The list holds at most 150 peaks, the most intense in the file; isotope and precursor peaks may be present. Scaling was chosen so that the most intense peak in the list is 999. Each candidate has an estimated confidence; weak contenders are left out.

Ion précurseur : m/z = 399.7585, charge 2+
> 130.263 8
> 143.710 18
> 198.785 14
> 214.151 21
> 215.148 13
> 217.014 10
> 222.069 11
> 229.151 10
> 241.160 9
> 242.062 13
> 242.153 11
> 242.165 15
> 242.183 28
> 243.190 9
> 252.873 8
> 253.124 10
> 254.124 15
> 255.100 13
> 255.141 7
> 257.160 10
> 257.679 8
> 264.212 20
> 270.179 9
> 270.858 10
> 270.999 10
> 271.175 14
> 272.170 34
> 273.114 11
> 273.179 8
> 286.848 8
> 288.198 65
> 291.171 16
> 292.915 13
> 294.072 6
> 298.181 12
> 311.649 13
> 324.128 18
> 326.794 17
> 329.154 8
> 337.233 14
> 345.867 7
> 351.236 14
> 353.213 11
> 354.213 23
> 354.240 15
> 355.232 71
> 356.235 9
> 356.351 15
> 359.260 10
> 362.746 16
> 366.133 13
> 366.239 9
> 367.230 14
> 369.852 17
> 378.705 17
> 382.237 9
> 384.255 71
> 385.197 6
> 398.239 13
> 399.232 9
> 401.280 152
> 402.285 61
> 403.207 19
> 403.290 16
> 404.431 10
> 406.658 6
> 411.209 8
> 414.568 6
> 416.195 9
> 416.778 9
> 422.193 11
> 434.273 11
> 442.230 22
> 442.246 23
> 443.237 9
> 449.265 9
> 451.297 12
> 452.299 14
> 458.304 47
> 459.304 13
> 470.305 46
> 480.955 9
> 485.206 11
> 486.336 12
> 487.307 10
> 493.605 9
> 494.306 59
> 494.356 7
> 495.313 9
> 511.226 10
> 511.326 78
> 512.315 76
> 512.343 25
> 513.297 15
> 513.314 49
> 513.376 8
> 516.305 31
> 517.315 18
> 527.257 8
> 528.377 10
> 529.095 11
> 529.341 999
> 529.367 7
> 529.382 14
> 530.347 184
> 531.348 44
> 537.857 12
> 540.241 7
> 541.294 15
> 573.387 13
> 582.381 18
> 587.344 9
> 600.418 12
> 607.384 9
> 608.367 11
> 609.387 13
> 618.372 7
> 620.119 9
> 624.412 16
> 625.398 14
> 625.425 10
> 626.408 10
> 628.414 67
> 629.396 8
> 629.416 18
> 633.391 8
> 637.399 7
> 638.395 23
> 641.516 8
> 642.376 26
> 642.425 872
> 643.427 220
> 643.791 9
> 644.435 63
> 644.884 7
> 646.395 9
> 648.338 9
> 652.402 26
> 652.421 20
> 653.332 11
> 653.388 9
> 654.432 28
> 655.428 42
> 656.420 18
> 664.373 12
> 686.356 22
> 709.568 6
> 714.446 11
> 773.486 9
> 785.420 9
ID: [Carbamidomethyl]-VLAGILR (strong, 90%)
PTMs: carbamidomethylation on the N-terminus
Explained intensity: 60%
Bond coverage: 5 of 6
Measured neutral mass: 797.502 Da
Interpreted peaks: 529.341 is y_5; 642.425 is y_6; 643.427 is y_6 13C; 530.347 is y_5 13C; 511.326 is b_5; 512.315 is y_5-NH3; 384.255 is y_3-NH3; 355.232 is internal LAGI; 288.198 is y_2; 644.435 is y_6 13C2; 513.314 is y_5-NH3 13C; 458.304 is y_4; 531.348 is y_5 13C2; 242.183 is a_2; 624.412 is b_6; 625.398 is y_6-NH3; 271.175 is y_2-NH3; 459.304 is y_4 13C; 356.235 is internal LAGI 13C; 270.179 is b_2

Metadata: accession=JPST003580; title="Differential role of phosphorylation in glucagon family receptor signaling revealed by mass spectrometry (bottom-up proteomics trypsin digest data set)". The sample is from Homo sapiens. Conditions of this sample: strain: FreeStyle 293-F; material: cells; treatment: GIP (1-42); dose: 1 µM; time: 10 min. The sample was digested using trypsin.